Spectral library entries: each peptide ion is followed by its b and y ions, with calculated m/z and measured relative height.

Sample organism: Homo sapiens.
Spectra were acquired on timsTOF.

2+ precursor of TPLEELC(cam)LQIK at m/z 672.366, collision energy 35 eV
260.197 556 (y2);
312.192 733 (b3);
388.255 615 (y3);
441.234 893 (b4);
501.340 479 (y4);
570.277 431 (b5);
661.370 863 (y5);
683.361 360 (b6);
774.454 792 (y6);
843.392 372 (b7);
903.497 999 (y7);
956.476 644 (b8);
1032.539 816 (y8);
1084.534 236 (b9);
1145.623 727 (y9);
1242.676 579 (y10)

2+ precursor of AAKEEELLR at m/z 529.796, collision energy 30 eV
400.219 520 (b4);
401.287 387 (y3);
529.262 290 (b5);
530.330 735 (y4);
659.372 999 (y5);
771.388 484 (b7);
788.415 607 (y6);
884.472 345 (b8);
916.510 323 (y7);
987.547 267 (y8)

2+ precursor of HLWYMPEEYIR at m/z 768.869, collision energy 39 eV
251.150 952 (b2);
437.230 999 (b3);
451.266 204 (y3);
580.309 685 (y4);
600.293 654 (b4);
709.352 204 (y5);
731.333 460 (b5);
806.404 769 (y6);
937.445 534 (y7);
957.429 152 (b7);
1086.471 272 (b8);
1100.508 706 (y8);
1286.587 445 (y9);
1399.672 235 (y10)

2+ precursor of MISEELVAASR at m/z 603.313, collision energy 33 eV
245.132 992 (b2);
332.164 441 (b3);
333.188 765 (y3);
404.225 503 (y4);
503.294 496 (y5);
590.249 482 (b5);
616.378 999 (y6);
745.420 462 (y7);
802.401 303 (b7);
873.439 510 (b8);
874.463 675 (y8);
961.495 661 (y9);
1074.579 317 (y10)

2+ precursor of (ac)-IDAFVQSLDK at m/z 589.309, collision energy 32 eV
262.140 582 (y2);
375.224 483 (y3);
462.256 450 (y4);
489.234 496 (b4);
588.303 675 (b5);
590.314 999 (y5);
689.383 318 (y6);
716.361 661 (b6);
803.393 470 (b7);
836.451 364 (y7);
907.488 192 (y8)

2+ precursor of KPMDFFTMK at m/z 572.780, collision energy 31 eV
379.201 999 (y3);
673.338 353 (y5);
766.359 307 (b6);
788.365 615 (y6);
867.407 207 (b7);
919.405 476 (y7);
998.447 330 (b8);
1016.458 577 (y8)

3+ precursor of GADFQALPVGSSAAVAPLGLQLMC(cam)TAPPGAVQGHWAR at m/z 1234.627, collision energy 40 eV
244.093 301 (b3);
391.161 468 (b4);
432.235 279 (y3);
519.220 488 (b5);
588.307 403 (y11++);
590.257 373 (b6);
623.826 124 (y12++);
626.316 259 (y5);
703.341 999 (b7);
754.365 157 (y14++);
853.443 174 (y7);
899.462 183 (b9);
940.456 138 (y17++);
956.484 308 (b10);
1025.509 321 (y19++);
1043.516 115 (b11);
1130.578 170 (y21++);
1175.607 203 (y11);
1201.585 514 (b13);
1272.622 124 (b14);
1330.183 370 (y26++);
1371.690 128 (b15);
1402.210 180 (y28++);
1442.727 488 (b16);
1451.744 459 (y29++);
1500.271 233 (y30++);
1592.331 279 (y32++);
1656.361 452 (y33++)

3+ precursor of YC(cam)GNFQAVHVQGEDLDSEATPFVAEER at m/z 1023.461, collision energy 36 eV
324.101 806 (b2);
375.693 393 (y6++);
424.219 735 (y7++);
433.204 664 (y3);
504.241 477 (y4);
603.310 174 (y5);
652.796 735 (b11++);
745.828 593 (b13++);
750.378 251 (y6);
770.293 354 (b6);
841.330 548 (b7);
847.431 954 (y7);
859.883 367 (b15++);
917.397 464 (b16++);
940.398 612 (b8);
946.929 335 (y17++);
948.479 354 (y8);
960.913 599 (b17++);
1019.516 470 (y9);
1025.434 999 (b18++);
1060.953 400 (b19++);
1064.993 896 (y19++);
1111.476 780 (b20++);
1148.558 226 (y10);
1235.590 342 (y11);
1283.071 419 (b23++);
1463.701 284 (y13)

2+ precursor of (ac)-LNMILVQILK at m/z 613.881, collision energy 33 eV
260.197 575 (y2);
270.145 999 (b2);
373.281 288 (y3);
401.185 879 (b3);
501.340 314 (y4);
514.269 298 (b4);
600.408 204 (y5);
627.353 439 (b5);
713.492 732 (y6);
726.422 214 (b6);
826.576 131 (y7);
957.617 293 (y8);
967.565 204 (b8);
1071.659 361 (y9)

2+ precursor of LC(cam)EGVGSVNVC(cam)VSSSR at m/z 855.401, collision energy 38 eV
403.165 336 (b3);
436.215 919 (y4);
460.186 200 (b4);
559.254 496 (b5);
695.314 360 (y6);
794.383 456 (y7);
908.425 352 (y8);
1007.494 232 (y9);
1015.488 999 (b10);
1151.547 895 (y11)

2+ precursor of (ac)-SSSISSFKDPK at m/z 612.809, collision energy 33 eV
244.166 502 (y2);
304.114 373 (b3);
417.198 559 (b4);
487.287 411 (y4);
634.356 205 (y5);
721.388 918 (y6);
738.330 191 (b7);
808.420 722 (y7);
866.425 464 (b8);
921.504 172 (y8);
981.452 999 (b9);
1008.536 201 (y9);
1078.505 349 (b10)

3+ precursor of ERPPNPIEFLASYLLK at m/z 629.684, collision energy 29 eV
346.180 776 (b6++);
402.722 713 (b7++);
467.243 331 (b8++);
480.257 560 (b4);
536.344 439 (y4);
540.777 999 (b9++);
594.299 643 (b5);
623.376 840 (y5);
632.838 675 (b11++);
647.376 554 (y11++);
694.413 496 (y6);
804.436 210 (b7);
807.497 490 (y7);
814.428 490 (b14++);
933.479 229 (b8);
954.566 414 (y8);
1083.609 496 (y9)

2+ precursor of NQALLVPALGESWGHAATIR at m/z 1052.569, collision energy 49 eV
243.109 762 (b2);
314.146 618 (b3);
389.251 802 (y3);
427.230 414 (b4);
460.288 579 (y4);
531.325 631 (y5);
540.314 821 (b5);
639.382 789 (b6);
725.405 532 (y7);
736.435 453 (b7);
807.472 605 (b8);
920.556 434 (b9);
977.578 427 (b10);
998.517 408 (y9);
1127.559 375 (y10);
1184.581 999 (y11);
1465.755 480 (y14);
1564.823 361 (y15)

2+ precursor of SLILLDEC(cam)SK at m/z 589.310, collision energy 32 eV
234.145 531 (y2);
314.207 999 (b3);
427.292 268 (b4);
523.218 258 (y4);
540.376 132 (b5);
638.245 921 (y5);
655.403 317 (b6);
751.329 858 (y6);
784.445 239 (b7);
864.413 687 (y7);
977.497 366 (y8)